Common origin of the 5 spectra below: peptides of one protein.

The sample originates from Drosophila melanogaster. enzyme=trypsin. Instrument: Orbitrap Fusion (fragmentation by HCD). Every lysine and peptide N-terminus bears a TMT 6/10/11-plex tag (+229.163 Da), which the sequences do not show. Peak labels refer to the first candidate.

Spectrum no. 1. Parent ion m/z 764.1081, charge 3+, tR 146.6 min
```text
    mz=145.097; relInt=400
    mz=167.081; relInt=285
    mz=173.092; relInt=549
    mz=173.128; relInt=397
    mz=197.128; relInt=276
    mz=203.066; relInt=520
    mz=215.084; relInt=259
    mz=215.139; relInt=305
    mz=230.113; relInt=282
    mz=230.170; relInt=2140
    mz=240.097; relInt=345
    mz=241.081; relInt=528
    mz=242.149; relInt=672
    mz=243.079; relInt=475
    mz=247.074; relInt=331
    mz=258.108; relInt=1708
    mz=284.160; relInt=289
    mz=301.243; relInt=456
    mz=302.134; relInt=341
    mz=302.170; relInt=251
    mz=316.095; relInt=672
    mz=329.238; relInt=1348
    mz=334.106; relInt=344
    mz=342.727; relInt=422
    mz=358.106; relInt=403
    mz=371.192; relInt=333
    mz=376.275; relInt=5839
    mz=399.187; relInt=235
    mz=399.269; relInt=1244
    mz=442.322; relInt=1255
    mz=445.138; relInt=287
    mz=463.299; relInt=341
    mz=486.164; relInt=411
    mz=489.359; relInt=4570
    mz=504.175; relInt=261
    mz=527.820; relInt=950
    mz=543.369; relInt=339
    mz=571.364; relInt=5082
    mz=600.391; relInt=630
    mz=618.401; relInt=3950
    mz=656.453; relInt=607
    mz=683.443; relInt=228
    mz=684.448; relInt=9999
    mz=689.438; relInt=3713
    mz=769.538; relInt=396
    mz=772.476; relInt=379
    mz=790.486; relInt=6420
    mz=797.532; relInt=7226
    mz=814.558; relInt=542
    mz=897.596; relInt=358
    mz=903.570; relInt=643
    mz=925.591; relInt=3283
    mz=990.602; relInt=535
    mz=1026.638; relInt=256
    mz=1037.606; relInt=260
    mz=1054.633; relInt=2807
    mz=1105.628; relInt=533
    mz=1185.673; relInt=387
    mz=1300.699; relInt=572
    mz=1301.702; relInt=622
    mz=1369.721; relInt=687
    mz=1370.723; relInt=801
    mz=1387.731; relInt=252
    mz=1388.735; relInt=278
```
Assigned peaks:
y(1) +K	376.275
y(2) +L	489.359
y(3) +E	618.401
y(4) +A	689.438
y(5) +T	790.486
y(6) +I	903.570
y(7) +S	990.602
y(8) +D	1105.628
b(1) +V	329.238
b(2) +I	442.322
b(3) +E	571.364
b(4) +L	684.448
b(5) +L	797.532
b(6) +Q	925.591
b(7) +E	1054.633
b(8) +M	1185.673
b(9) +D	1300.699
b(10) +S	1387.731
y(3)-H2O	600.391
y(5)-H2O	772.476
b(7)-NH3	1037.606
b(10)-H2O	1369.721
a(1)	301.243
a(3)	543.369
a(4)	656.453
a(5)	769.538
a(6)	897.596
a(7)	1026.638
internal TA-CO	145.097
internal TA	173.092
internal IT-H2O	197.128
internal DS	203.066
internal IT	215.139
internal QE-CO	230.113
internal QE-H2O	240.097
internal LQ	242.149
internal MD	247.074
internal QE	258.108
internal SIT-H2O	284.160
internal TAE	302.134
internal SIT	302.170
internal MDS-H2O	316.095
internal MDS	334.106
internal LQE	371.192
internal QEMD	504.175
intact tag	230.170
b(9) iso1	1301.702
b(10)-H2O iso1	1370.723
b(10) iso1	1388.735
Candidate: VIELLQEMDSITAELK
Conf.: very likely

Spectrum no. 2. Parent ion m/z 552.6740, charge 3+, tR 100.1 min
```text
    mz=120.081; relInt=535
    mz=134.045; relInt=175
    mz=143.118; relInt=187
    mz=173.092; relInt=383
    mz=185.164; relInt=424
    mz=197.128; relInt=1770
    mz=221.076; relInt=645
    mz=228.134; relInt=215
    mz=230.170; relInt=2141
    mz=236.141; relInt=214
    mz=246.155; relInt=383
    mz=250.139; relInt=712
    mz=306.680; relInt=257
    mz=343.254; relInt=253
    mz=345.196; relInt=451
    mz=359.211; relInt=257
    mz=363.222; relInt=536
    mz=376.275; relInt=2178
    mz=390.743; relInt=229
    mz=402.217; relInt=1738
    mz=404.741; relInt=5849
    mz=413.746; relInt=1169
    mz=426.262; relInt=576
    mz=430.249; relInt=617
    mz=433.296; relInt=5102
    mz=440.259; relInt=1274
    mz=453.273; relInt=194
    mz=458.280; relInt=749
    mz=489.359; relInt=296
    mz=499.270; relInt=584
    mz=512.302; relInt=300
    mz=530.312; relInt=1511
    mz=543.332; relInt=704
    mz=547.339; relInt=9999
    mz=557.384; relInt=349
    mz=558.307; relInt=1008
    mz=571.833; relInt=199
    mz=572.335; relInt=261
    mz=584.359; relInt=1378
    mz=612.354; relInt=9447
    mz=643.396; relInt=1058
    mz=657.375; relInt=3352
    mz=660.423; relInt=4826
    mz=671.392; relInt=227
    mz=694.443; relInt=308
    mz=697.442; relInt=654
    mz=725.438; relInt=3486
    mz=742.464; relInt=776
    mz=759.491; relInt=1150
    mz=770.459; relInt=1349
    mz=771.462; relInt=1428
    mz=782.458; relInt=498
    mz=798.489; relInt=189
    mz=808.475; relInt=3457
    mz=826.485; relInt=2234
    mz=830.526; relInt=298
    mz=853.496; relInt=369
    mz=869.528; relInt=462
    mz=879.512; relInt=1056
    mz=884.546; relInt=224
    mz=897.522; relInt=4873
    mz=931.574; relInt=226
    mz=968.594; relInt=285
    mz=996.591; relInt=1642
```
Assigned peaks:
y(1) +K	376.275
y(2) +G	433.296
y(3) +N	547.339
y(4) +I	660.423
y(5) +V	759.491
y(6) +A	830.526
y(7) +T	931.574
b(1) +D	345.196
b(2) +G	402.217
b(3) +P	499.270
b(4) +L	612.354
b(5) +L	725.438
b(6) +T	826.485
b(7) +A	897.522
b(8) +V	996.591
y(3)-NH3	530.312
y(4)-NH3	643.396
y(5)-NH3	742.464
b(6)-H2O	808.475
b(7)-H2O	879.512
a(4)	584.359
a(5)	697.442
a(6)	798.489
a(7)	869.528
a(8)	968.594
internal TA	173.092
internal IN	228.134
intact tag	230.170
Candidate: DGPLLTAVINGK
Conf.: near certain

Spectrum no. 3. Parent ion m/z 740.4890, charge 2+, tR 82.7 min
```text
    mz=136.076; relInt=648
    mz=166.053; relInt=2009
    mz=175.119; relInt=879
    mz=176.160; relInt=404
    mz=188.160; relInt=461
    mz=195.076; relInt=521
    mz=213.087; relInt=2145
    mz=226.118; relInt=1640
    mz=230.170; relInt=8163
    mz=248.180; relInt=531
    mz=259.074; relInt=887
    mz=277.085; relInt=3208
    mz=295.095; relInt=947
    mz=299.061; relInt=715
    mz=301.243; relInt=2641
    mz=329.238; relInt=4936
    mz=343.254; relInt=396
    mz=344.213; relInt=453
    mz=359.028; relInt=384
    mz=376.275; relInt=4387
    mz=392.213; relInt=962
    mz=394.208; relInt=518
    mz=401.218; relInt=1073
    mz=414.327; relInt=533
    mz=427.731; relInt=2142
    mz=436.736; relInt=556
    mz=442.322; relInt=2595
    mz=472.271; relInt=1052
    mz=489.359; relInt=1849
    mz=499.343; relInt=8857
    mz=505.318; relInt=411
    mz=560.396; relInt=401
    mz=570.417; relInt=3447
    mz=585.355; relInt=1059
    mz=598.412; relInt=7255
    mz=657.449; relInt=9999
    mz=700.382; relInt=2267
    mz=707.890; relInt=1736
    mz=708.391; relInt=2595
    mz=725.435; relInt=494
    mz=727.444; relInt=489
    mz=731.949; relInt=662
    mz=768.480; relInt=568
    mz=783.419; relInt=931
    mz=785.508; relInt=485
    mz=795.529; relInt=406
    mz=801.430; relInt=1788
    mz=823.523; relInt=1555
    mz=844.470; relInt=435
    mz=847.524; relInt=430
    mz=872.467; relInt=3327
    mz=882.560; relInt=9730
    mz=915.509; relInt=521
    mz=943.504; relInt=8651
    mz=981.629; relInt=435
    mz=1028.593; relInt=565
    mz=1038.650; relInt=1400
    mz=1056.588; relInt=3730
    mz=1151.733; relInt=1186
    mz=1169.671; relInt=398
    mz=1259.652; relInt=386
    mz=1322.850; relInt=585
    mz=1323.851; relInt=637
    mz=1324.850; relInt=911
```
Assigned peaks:
y(1) +K	376.275
y(2) +L	489.359
y(3) +A	560.396
y(4) +P	657.449
y(5) +Q	785.508
y(6) +P	882.560
y(7) +V	981.629
y(8) +G	1038.650
y(9) +I	1151.733
b(1) +V	329.238
b(2) +I	442.322
b(3) +G	499.343
b(4) +V	598.412
b(6) +PQ	823.523
y(5)-NH3	768.480
a(1)	301.243
a(2)	414.327
a(4)	570.417
a(6)	795.529
internal PQ	226.118
internal PQPA	394.208
intact tag	230.170
Candidate: VIGVPQPALK
Conf.: near certain

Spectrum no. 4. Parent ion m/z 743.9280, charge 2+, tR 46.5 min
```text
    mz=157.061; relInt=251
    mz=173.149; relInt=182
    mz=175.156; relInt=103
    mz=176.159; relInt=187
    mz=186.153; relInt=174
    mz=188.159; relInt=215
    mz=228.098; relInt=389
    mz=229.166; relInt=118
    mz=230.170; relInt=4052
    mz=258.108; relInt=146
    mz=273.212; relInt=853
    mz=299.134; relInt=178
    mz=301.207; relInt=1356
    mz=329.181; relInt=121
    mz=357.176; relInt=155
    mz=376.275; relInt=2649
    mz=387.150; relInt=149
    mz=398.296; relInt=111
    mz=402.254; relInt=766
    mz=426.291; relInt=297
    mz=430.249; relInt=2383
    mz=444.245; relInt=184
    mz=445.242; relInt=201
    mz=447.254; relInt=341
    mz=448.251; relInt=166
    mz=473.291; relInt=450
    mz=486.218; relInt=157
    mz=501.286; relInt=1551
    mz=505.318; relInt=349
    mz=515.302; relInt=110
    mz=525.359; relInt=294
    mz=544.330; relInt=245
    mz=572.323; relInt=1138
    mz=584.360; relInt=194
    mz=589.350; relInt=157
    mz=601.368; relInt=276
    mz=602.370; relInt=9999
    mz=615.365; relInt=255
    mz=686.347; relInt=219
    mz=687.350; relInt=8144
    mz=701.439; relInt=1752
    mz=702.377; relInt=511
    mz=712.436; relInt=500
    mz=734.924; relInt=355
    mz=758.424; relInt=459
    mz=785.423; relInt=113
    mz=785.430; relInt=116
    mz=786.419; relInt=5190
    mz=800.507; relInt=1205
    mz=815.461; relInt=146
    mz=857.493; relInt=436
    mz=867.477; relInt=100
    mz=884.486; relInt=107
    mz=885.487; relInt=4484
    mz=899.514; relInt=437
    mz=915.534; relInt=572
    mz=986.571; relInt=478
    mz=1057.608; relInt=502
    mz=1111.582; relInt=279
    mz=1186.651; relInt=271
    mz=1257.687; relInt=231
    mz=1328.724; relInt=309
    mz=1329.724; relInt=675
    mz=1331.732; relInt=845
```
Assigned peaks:
y(1) +K	376.275
y(2) +E	505.318
y(3) +P	602.370
y(4) +V	701.439
y(5) +V	800.507
y(6) +D	915.534
y(7) +A	986.571
y(8) +A	1057.608
y(9) +E	1186.651
b(1) +A	301.207
b(2) +E	430.249
b(3) +A	501.286
b(4) +A	572.323
b(5) +D	687.350
b(6) +V	786.419
b(7) +V	885.487
b(9) +PE	1111.582
y(3)-H2O	584.360
b(7)-H2O	867.477
a(1)	273.212
a(2)	402.254
a(3)	473.291
a(4)	544.330
a(6)	758.424
a(7)	857.493
precursor-H2O++	734.924
internal AAD	258.108
internal AADV	357.176
internal EAAD	387.150
intact tag	230.170
Candidate: AEAADVVPEK
Conf.: near certain

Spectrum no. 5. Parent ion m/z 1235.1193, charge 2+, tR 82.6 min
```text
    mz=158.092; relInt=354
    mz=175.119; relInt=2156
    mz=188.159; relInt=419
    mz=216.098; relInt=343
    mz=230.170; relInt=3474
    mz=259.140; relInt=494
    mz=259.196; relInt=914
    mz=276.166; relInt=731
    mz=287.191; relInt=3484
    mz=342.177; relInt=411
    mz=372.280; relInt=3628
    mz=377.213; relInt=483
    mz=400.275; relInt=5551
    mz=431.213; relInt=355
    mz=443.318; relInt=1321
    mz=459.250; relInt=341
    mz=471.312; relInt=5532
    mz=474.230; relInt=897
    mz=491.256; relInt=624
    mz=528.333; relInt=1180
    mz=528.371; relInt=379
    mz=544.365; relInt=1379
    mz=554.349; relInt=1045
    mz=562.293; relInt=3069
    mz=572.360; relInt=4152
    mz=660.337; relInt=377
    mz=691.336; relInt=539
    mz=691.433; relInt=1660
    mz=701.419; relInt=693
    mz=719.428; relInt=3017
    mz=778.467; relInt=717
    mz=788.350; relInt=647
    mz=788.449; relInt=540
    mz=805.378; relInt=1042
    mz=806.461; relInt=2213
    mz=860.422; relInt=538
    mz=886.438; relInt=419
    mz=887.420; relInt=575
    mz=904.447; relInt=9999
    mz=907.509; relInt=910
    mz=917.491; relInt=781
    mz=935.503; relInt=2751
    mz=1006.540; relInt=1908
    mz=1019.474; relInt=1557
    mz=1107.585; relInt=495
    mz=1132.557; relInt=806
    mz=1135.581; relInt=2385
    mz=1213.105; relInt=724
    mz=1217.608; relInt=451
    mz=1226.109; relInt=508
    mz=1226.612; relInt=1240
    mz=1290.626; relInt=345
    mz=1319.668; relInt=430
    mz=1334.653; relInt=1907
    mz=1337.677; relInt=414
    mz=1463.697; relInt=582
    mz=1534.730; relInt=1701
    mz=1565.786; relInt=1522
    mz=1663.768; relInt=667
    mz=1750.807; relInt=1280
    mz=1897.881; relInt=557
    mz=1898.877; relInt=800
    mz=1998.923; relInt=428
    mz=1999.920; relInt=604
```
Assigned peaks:
y(1) +R	175.119
y(2) +T	276.166
y(3) +T	377.213
y(4) +N	491.256
y(5) +A	562.293
y(6) +E	691.336
y(7) +N	805.378
y(8) +V	904.447
y(9) +D	1019.474
y(10) +L	1132.557
y(12) +TT	1334.653
y(13) +E	1463.697
y(14) +A	1534.730
y(15) +E	1663.768
y(16) +S	1750.807
y(17) +F	1897.881
y(18) +T	1998.923
b(1) +G	287.191
b(2) +L	400.275
b(3) +A	471.312
b(4) +T	572.360
b(5) +F	719.428
b(6) +S	806.461
b(7) +E	935.503
b(8) +A	1006.540
b(9) +E	1135.581
b(11) +TT	1337.677
b(13) +LD	1565.786
y(1)-NH3	158.092
y(2)-NH3	259.140
y(4)-NH3	474.230
y(7)-NH3	788.350
y(8)-H2O	886.438
y(8)-NH3	887.420
b(4)-H2O	554.349
b(5)-H2O	701.419
b(6)-H2O	788.449
b(7)-H2O	917.491
b(11)-H2O	1319.668
a(1)	259.196
a(2)	372.280
a(3)	443.318
a(4)	544.365
a(5)	691.433
a(6)	778.467
a(7)	907.509
a(9)	1107.585
precursor-H2O++	1226.109
precursor-NH3++	1226.612
internal NT	216.098
internal TTLD	431.213
intact tag	230.170
y(17) iso1	1898.877
y(18) iso1	1999.920
Candidate: GLATFSEAETTLDVNEANTTR
Conf.: near certain

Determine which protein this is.
Stretchin-Mlck, isoform U (Strn-Mlck, A0A0B4KG35).